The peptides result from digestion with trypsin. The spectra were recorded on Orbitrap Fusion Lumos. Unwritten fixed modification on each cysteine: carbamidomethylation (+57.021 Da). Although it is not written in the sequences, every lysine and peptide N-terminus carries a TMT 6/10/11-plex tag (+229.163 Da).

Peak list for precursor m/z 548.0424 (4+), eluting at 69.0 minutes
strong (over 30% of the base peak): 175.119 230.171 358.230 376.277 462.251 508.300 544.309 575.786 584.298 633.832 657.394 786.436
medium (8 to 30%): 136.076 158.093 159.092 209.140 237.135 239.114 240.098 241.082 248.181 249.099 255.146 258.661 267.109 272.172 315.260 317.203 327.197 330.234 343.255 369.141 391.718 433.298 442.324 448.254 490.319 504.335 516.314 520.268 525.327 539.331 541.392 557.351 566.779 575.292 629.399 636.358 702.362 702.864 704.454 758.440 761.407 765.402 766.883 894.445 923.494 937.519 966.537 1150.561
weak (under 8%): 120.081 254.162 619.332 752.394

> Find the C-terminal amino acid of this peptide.
Arginine, R.

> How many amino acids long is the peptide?
It has 15 residues.

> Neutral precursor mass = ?
Result 2188.140 Da; calc: (m/z − 1.00728) × 4.

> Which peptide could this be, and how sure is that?
QWLEHVQQEEQPRPR (high, 99%)

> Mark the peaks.
  786.436 b4
  230.171 cleaved tag
  544.309 b2
  175.119 y1
  633.832 y10++
  657.394 b3
  584.298 y9++
  358.230 b1
  508.300 y4-NH3
  462.251 b5++
  575.786 y9-NH3++
  575.292 y9-H2O++
  272.172 y2
  159.092 immonium W
  209.140 int(HV-CO)
  237.135 int(HV)
  923.494 b5
  516.314 a2
  702.864 y11++ isotope
  629.399 a3
  391.718 y6++
  158.093 y1-NH3
  758.440 a4
  267.109 int(EH)
  255.146 y2-NH3
  765.402 y6-NH3
  525.327 y4
  330.234 a1
  327.197 y5++
  766.883 y12++
  1150.561 y9-NH3
  520.268 y8++
  702.362 y11++
  249.099 int(EH-H2O)
  636.358 y5-NH3
  239.114 int(EH-CO)
  894.445 y7-NH3
  254.162 y2-H2O

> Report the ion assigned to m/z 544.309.
m/z 544.309: b2, the first 2 residues (QW), charge 1+.

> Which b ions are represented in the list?
b1, b2, b3, b4 and b5.